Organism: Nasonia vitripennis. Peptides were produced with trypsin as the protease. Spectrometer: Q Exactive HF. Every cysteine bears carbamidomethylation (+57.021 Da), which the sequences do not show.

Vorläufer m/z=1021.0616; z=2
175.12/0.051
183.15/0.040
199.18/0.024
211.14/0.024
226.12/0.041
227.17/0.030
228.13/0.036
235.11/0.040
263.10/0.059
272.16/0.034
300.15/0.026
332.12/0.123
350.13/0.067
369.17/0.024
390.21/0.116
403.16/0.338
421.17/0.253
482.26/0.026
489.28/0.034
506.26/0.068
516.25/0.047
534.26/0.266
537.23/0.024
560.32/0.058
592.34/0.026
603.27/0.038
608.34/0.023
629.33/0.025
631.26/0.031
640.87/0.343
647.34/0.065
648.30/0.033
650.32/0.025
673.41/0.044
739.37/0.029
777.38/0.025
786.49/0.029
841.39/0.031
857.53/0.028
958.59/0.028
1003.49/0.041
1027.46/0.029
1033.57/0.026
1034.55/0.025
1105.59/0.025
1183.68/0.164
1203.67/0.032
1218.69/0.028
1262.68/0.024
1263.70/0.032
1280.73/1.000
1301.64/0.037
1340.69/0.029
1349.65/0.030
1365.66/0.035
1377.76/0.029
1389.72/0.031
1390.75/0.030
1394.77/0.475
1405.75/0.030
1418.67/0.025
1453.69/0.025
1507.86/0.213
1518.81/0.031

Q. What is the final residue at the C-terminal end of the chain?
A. Arginine, i.e. R.

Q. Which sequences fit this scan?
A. DFSAIINPPQTAILAVGTGR (99%)

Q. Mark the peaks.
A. 1280.73 = y13, 1394.77 = y14, 640.87 = y13++, 403.16 = b4-H2O, 534.26 = b5, 421.17 = b4, 1507.86 = y15, 1183.68 = y12, 332.12 = b3-H2O, 390.21 = y4, 506.26 = a5, 350.13 = b3, 647.34 = b6, 263.10 = b2, 560.32 = y6, 175.12 = y1, 516.25 = b5-H2O, 673.41 = y7, 226.12 = PQ internal, 235.11 = a2, 228.13 = IN internal, 489.28 = y5, 272.16 = SAI internal, 1263.70 = y13-NH3, 227.17 = II internal, 786.49 = y8, 1377.76 = y14-NH3, 592.34 = y12++, 629.33 = b6-H2O, 199.18 = II-CO internal